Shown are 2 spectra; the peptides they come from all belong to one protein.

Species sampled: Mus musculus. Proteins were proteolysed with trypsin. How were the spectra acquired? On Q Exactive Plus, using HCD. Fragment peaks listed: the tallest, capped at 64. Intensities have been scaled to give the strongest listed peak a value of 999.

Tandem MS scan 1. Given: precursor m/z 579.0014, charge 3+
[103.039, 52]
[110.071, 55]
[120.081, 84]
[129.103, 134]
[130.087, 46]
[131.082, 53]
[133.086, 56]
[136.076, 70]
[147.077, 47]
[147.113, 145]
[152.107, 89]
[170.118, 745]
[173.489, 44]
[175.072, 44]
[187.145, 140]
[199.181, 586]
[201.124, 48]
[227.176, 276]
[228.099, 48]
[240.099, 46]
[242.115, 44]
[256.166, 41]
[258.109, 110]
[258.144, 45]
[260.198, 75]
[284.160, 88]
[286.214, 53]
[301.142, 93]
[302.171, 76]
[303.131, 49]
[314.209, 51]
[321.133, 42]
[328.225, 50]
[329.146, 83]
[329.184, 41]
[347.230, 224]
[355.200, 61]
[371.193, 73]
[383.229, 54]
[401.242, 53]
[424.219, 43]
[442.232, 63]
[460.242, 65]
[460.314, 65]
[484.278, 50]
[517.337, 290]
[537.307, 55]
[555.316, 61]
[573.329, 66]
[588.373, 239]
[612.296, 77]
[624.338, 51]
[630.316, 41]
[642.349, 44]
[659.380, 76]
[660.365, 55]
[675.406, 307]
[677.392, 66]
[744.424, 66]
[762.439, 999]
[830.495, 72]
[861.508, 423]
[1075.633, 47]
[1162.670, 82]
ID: ILSSTASK[hydroxyisobutyryl]VSSAGLSLK, probability 90%
Identified fragments:
762.44 → y8
199.18 → a2
861.51 → y9
675.41 → y7
517.34 → y5
227.18 → b2
588.37 → y6
347.23 → y3
147.11 → y1
129.10 → y1-H2O
284.16 → int(SK[hydroxyisobutyryl]-H2O)
1162.67 → y11
302.17 → int(SK[hydroxyisobutyryl])
260.20 → y2
573.33 → b6
744.42 → y8-H2O
460.31 → y4
555.32 → b6-H2O
660.37 → b7
383.23 → b4-H2O
401.24 → b4
286.21 → a3
314.21 → b3
484.28 → b5-H2O
303.13 → int(SSAG)
201.12 → int(LS)
147.08 → int(SS-CO)
1075.63 → y10
130.09 → y1-NH3
258.14 → int(GLS)
642.35 → b7-H2O
175.07 → int(SS)
329.18 → int(SAGL)

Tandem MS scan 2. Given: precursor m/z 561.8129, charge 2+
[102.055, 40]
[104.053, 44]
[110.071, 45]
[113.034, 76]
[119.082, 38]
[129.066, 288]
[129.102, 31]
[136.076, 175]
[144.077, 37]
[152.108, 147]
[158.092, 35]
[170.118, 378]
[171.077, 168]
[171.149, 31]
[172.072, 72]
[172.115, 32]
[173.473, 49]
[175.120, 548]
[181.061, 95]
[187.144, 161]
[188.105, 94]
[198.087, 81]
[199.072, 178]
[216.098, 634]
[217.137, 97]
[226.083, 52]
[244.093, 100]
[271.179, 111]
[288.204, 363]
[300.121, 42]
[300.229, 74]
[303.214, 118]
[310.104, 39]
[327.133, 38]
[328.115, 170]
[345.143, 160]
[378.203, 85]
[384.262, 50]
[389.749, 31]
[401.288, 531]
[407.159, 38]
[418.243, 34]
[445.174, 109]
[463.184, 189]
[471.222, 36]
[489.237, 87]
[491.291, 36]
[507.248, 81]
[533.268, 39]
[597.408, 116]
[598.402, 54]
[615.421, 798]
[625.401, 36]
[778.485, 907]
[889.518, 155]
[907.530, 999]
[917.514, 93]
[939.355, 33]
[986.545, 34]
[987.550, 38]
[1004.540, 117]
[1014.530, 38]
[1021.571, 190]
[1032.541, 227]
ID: TNEYK[hydroxyisobutyryl]IIR, probability 90%
Identified fragments:
907.53 → y6
778.49 → y5
615.42 → y4
216.10 → b2
175.12 → y1
401.29 → y3
288.20 → y2
1021.57 → y7
199.07 → b2-NH3
136.08 → immonium Y
328.12 → b3-NH3
345.14 → b3
889.52 → y6-H2O
1004.54 → y7-NH3
597.41 → y4-H2O
271.18 → y2-NH3
244.09 → int(NE)
188.11 → a2
489.24 → int(EYK[hydroxyisobutyryl]-H2O)
378.20 → int(YK[hydroxyisobutyryl])
198.09 → b2-H2O
507.25 → int(EYK[hydroxyisobutyryl])
226.08 → int(NE-H2O)
384.26 → y3-NH3
102.06 → immonium E
327.13 → b3-H2O
407.16 → int(NEY)
491.29 → int(YK[hydroxyisobutyryl]I)
158.09 → y1-NH3
389.75 → y5²⁺

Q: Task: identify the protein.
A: Alpha-internexin (Ina, P46660).

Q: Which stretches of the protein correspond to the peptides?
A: TNEYKIIR (84-91), ILSSTASKVSSAGLSLK (431-447).

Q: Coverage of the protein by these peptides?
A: covered=25; length=501 residues; coverage=5%